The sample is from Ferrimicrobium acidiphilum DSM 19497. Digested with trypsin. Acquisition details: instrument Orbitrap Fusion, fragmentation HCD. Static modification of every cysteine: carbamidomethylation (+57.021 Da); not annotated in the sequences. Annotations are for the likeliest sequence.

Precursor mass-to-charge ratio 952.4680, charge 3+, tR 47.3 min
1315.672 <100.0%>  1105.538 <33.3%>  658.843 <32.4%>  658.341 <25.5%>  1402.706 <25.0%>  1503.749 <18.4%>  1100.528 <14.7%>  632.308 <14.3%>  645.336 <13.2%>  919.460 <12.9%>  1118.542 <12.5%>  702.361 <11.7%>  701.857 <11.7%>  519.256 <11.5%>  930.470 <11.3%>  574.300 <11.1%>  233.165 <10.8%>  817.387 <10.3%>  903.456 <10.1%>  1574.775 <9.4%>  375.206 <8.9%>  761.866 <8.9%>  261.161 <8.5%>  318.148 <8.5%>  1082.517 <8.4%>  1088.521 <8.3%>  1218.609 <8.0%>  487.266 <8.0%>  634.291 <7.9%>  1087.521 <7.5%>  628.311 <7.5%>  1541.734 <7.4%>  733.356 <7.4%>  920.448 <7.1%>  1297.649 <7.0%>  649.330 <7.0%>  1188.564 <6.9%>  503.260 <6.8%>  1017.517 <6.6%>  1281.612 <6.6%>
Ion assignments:
m/z 519.256: y4+
m/z 634.291: y5+ +D
m/z 733.356: y6+ +V
m/z 919.460: y8+ +SV
m/z 1105.538: y9+ +W
m/z 1218.609: y10+ +I
m/z 1315.672: y11+ +P
m/z 658.341: y11++
m/z 1402.706: y12+ +S
m/z 701.857: y12++
m/z 1503.749: y13+ +T
m/z 1574.775: y14+ +A
m/z 261.161: b2+ +FL
m/z 375.206: b3+ +N
m/z 574.300: b5+ +AQ
m/z 645.336: b6+ +A
m/z 702.361: b7+ +G
m/z 817.387: b8+ +D
m/z 930.470: b9+ +L
m/z 1017.517: b10+ +S
m/z 1118.542: b11+ +T
m/z 1281.612: b12+ +Y
m/z 1087.521: y9-H2O+
m/z 1088.521: y9-NH3+
m/z 1297.649: y11-H2O+
m/z 649.330: y11-H2O++
m/z 628.311: b6-NH3+
m/z 1100.528: b11-H2O+
m/z 233.165: a2+
m/z 658.843: y11++ M+1
Potential peptides:
* FLNAQAGDLSTYATSPIWSVVDGPW(+31.99)K (highly likely)
Mods: dioxidation on W25; Molecular formula: C131H191N31O41; Mass error: +0.3 ppm; Explained intensity: 84%; Backbone bonds with an ion: 19 of 25; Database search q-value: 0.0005; From protein: Periplasmic oligopeptide-binding protein (oppA, A0A0D8FXN5); Protein's organism: Ferrimicrobium acidiphilum